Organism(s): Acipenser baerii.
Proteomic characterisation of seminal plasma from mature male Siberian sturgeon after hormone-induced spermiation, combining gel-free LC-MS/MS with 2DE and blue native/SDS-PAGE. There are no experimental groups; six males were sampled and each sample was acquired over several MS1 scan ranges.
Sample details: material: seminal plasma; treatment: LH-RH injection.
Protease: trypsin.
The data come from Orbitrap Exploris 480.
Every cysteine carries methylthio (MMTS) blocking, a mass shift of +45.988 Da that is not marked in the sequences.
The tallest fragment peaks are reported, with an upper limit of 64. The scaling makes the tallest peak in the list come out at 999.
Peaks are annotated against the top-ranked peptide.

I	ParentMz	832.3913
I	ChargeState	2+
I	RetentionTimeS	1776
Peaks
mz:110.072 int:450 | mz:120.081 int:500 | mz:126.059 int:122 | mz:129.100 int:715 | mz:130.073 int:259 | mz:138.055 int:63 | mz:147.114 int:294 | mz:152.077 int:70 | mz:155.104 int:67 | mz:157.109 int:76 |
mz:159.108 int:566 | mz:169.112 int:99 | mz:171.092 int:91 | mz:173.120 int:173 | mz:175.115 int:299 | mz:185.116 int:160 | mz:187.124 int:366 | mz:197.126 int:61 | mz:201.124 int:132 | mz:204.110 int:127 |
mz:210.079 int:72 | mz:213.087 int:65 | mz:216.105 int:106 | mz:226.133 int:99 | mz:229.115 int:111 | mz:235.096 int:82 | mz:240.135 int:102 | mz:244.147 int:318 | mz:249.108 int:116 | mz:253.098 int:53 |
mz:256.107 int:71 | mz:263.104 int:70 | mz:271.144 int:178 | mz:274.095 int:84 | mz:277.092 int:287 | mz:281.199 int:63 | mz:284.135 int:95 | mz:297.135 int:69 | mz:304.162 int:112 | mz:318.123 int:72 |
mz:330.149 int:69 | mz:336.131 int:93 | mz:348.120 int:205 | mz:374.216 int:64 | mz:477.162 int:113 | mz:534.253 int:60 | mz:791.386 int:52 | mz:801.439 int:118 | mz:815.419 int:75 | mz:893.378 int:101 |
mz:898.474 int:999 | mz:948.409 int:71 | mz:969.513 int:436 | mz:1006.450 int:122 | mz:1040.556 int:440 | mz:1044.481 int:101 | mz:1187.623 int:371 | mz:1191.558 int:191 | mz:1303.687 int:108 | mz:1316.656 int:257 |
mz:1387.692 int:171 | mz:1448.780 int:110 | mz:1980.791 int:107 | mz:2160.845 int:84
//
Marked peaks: 374.22 = y4, 898.47 = y9, 969.51 = y10, 1040.56 = y11, 1187.62 = y12, 1316.66 = y13, 1387.69 = y14, 348.12 = b3, 477.16 = b4, 157.11 = y1-H2O, 213.09 = b2-CH4SO, 240.14 = internal AAP, 120.08 = Imm-F
Likeliest peptide: M(+15.99)EAEFAAPAQVEAAGR (probable)
Mods: oxidation on M1; Theoretical neutral mass: 1662.7672 Da; Precursor error: +0.5 ppm; Matched intensity: 33%; Cleavages seen: 7 of 15; Observed mass: 1662.768 Da; Order not fixed by the main ion series: M1-E2, P8-E12, A13-R16